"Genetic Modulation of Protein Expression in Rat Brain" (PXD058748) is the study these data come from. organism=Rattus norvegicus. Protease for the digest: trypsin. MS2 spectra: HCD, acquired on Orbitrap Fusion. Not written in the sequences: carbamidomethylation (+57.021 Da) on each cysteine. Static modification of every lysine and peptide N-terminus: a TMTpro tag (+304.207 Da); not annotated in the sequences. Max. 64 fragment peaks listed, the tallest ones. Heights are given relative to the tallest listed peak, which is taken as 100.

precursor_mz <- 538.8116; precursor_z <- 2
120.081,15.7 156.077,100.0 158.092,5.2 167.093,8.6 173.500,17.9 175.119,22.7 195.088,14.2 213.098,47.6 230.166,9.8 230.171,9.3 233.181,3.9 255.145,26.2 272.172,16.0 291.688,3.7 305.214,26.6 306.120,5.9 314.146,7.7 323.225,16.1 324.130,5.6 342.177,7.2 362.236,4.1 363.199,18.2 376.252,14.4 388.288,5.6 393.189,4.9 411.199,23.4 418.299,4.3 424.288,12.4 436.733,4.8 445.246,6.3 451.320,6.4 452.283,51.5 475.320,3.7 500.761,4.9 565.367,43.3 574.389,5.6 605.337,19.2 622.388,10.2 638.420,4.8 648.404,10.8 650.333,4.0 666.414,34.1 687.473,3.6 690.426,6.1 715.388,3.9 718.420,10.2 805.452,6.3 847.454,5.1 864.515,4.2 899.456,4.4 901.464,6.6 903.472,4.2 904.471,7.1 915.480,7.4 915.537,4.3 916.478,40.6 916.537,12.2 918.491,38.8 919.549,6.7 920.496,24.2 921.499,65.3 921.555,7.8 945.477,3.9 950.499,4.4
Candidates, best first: {"GWGISPR": "80%", "GWGLSPR": "10%"}
Neutral mass: 1075.609 Da
Annotated peaks under the best match:
* 158.092 = y1-NH3
* 175.119 = y1
* 255.145 = y2-NH3
* 272.172 = y2
* 305.214 = whole tag
* 342.177 = y3-NH3
* 362.236 = b1
* 605.337 = b3
* 690.426 = a4
* 715.388 = y6
* 718.420 = b4
* 805.452 = b5